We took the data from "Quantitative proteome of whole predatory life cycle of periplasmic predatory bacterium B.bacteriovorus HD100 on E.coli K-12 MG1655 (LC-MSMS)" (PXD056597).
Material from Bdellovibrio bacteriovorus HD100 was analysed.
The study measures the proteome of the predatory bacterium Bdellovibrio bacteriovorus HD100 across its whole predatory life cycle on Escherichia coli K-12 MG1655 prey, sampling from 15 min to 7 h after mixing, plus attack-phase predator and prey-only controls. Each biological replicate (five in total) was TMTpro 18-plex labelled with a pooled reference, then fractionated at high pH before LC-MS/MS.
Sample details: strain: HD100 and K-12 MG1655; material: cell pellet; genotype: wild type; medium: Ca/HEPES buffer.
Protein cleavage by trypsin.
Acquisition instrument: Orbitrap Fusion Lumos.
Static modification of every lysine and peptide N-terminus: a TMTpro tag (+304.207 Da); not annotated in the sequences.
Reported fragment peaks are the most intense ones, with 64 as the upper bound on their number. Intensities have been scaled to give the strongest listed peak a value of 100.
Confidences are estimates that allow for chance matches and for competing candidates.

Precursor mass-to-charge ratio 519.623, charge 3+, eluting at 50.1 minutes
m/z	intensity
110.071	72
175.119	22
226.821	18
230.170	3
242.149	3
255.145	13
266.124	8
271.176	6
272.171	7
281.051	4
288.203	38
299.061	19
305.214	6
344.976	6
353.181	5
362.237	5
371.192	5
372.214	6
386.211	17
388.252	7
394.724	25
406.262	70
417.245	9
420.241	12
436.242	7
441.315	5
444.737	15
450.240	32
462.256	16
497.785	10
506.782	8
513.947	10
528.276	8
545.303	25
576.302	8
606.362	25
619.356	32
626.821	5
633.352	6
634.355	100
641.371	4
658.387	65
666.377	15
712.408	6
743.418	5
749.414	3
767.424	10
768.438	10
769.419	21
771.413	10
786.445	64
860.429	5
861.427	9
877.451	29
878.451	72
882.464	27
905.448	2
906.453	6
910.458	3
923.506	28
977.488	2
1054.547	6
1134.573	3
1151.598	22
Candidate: TPMHQLQEIR [99%]
Calculated mass: 1555.8465 Da
Cleavages seen: 9 of 9
Species: Bdellovibrio bacteriovorus
Precursor neutral mass: 1555.847 Da
Order not shown by the fragments: none
Peak identities: b_3 at 634.355, imm. H at 110.071, b_1 at 406.262, y_5 at 658.387, y_6 at 786.445, y_2 at 288.203, b_5(2+) at 450.240, y_7 at 923.506, a_3 at 606.362, y_4 at 545.303, y_1 at 175.119, y_9 at 1151.598, y_6-NH3 at 769.419, b_4(2+) at 386.211, y_7(2+) at 462.256, b_4 at 771.413, y_6-H2O at 768.438, parent-NH3(3+) at 513.947, y_3 at 417.245, b_6(2+) at 506.782, y_4-NH3 at 528.276, y_9(2+) at 576.302, int. HQ at 266.124, whole tag at 305.214, y_8 at 1054.547, y_2-NH3 at 271.176, int. LQE at 371.192, a_4 at 743.418, int. LQE-H2O at 353.181, b_8-NH3(2+) at 626.821, int. QL at 242.149, y_9-NH3 at 1134.573